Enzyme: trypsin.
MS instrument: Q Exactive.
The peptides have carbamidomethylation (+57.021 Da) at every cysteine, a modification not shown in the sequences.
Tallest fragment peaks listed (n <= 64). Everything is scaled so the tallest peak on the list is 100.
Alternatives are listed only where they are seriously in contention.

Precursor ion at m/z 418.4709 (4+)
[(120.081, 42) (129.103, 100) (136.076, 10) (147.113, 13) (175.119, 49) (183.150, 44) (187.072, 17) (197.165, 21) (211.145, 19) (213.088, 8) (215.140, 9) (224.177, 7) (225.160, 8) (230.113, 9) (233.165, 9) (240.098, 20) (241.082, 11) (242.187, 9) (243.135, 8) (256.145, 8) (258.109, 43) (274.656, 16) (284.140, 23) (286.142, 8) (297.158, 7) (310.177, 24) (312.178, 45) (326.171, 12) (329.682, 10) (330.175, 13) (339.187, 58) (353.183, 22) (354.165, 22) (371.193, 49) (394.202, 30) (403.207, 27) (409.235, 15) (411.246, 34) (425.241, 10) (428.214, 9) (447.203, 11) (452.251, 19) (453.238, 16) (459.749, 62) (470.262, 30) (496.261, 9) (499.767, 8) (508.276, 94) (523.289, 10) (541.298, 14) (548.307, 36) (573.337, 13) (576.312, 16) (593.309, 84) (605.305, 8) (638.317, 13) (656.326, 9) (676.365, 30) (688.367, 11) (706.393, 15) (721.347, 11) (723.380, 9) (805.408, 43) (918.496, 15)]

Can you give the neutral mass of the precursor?
A neutral mass of 1669.854 Da follows from (m/z − 1.00728) × 4.

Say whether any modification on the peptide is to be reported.
No modification to report.

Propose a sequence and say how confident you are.
QEIVADPLEQHVHR
Confidence: firm, 99%
Alternatives: none in contention

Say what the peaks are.
508.276 y8²⁺; 459.749 y7²⁺; 339.187 y8³⁺; 371.193 b3; 175.119 y1; 312.178 y2; 183.150 PL-CO internal; 258.109 b2; 805.408 y6; 548.307 y4; 411.246 y3; 470.262 b4; 394.202 y6-H2O²⁺; 676.365 y5; 403.207 y6²⁺; 353.183 b3-H2O; 354.165 b3-NH3; 240.098 b2-H2O; 452.251 b4-H2O; 211.145 PL internal; 187.072 AD internal; 274.656 y4²⁺; 453.238 b4-NH3; 918.496 y7; 541.298 b5; 330.175 y5-NH3²⁺; 638.317 b6-H2O; 326.171 DPL internal; 241.082 b2-NH3; 523.289 b5-H2O; 215.140 EI-CO internal; 230.113 a2; 656.326 b6; 605.305 PLEQH internal; 286.142 VAD internal; 213.088 DP internal; 499.767 y8-NH3²⁺; 243.135 EI internal

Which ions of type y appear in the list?
y1, y2, y3, y4, y5, y6, y7 and y8.

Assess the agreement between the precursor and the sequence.
Error +0.5 ppm vs. calculated m/z 418.4707.

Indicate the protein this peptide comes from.
NADH-quinone oxidoreductase subunit B (nuoB, Q7N2I8), residues 22 to 35.

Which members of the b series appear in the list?
b2, b3, b4, b5 and b6.